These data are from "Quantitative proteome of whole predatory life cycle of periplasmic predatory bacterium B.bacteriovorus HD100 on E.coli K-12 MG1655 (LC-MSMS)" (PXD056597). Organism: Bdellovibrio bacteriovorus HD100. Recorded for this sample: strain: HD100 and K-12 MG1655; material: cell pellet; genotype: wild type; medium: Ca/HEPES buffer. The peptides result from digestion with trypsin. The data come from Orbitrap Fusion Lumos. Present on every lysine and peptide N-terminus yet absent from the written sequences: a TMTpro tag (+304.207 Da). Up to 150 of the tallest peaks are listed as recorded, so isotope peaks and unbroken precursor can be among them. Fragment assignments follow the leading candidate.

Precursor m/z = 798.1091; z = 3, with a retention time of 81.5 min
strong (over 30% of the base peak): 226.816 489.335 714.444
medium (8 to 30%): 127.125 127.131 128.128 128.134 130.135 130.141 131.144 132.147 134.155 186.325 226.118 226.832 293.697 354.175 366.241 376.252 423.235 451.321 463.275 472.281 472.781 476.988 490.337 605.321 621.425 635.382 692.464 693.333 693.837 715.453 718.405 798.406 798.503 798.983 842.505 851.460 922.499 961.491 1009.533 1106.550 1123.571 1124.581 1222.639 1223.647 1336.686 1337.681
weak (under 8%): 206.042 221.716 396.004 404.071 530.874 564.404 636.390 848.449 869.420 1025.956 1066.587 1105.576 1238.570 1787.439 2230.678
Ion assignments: 127.125 reporter ion | 127.131 reporter ion | 128.128 reporter ion | 128.134 reporter ion | 130.135 reporter ion | 130.141 reporter ion | 131.144 reporter ion | 132.147 reporter ion | 134.155 reporter ion | 354.175 internal-PQQ | 376.252 b1 | 423.235 y3 | 489.335 b2 | 490.337 b2 iso1 | 635.382 y5 | 636.390 y5 iso1 | 714.444 b4 | 715.453 b4 iso1 | 842.505 b5 | 851.460 y7 | 922.499 y8 | 1009.533 y9 | 1106.550 y10-NH3 | 1123.571 y10 | 1124.581 y10 iso1 | 1222.639 y11 | 1223.647 y11 iso1 | 1336.686 y12 | 1337.681 y12 iso1
First choice: ALPQQTLNVNSASELVTFR
Estimated probability: 0.99
Chemical formula: C99[13C]7H175N27[15N]2O33 | Bonds covered: 12 of 18 | Protein: 1,4-dihydroxy-2-naphthoate octaprenyltransferase (menA, Q6MQB8) | Protein positions: 28-46 | Organism: Bdellovibrio bacteriovorus | Residues whose order the peaks leave open: P3-Q4, T6-L7, S13-E14, L15-V16, T17-R19